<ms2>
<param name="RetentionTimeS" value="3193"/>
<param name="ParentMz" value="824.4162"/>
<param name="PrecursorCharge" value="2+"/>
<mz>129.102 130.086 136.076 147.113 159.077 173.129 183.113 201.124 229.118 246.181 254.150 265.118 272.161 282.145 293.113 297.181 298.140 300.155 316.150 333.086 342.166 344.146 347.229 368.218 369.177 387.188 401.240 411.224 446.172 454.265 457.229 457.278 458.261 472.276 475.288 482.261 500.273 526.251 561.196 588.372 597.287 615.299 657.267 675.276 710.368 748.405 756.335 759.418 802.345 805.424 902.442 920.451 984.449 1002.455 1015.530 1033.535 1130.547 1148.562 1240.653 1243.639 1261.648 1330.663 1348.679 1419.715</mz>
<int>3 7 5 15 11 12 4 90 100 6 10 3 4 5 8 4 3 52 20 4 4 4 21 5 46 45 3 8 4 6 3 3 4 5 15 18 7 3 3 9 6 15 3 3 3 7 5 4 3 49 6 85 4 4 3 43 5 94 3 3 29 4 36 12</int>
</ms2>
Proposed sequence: DLASLDIDGC[Carbamidomethyl]LQTVK
Probability: 0.99
Next best: none close
Modified residues: carbamidomethylation on C10; Calculated monoisotopic mass: 1646.8185 Da; Matched intensity: 90%; Bond coverage: 13 of 14; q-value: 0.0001; Protein: Sll0887 protein (sll0887, Q55361); Position in protein: 199-213; Residues the ladder does not order: D1-L2
Fragment annotation:
- 129.102: y1-H2O
- 130.086: y1-NH3
- 147.113: y1
- 159.077: internal-AS
- 201.124: a2
- 229.118: b2
- 246.181: y2
- 272.161: a3
- 282.145: b3-H2O
- 298.140: internal-SLD-H2O
- 300.155: b3
- 316.150: internal-SLD
- 333.086: internal-DGC[Carbamidomethyl]
- 344.146: internal-DID
- 347.229: y3
- 369.177: b4-H2O
- 387.188: b4
- 446.172: internal-IDGC[Carbamidomethyl]
- 457.229: internal-LDID
- 457.278: y4-H2O
- 458.261: y4-NH3
- 472.276: a5
- 475.288: y4
- 482.261: b5-H2O
- 500.273: b5
- 588.372: y5
- 597.287: b6-H2O
- 615.299: b6
- 710.368: y13²⁺
- 748.405: y6
- 805.424: y7
- 902.442: y8-H2O
- 920.451: y8
- 1015.530: y9-H2O
- 1033.535: y9
- 1130.547: y10-H2O
- 1148.562: y10
- 1243.639: y11-H2O
- 1261.648: y11
- 1330.663: y12-H2O
- 1348.679: y12
- 1419.715: y13

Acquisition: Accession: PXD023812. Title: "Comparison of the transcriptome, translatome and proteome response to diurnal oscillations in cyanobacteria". Source organism: Synechocystis sp. PCC 6803 substr. GT-I. The proteins had been digested by trypsin. Mass spectrometer Q Exactive HF, fragmentation HCD.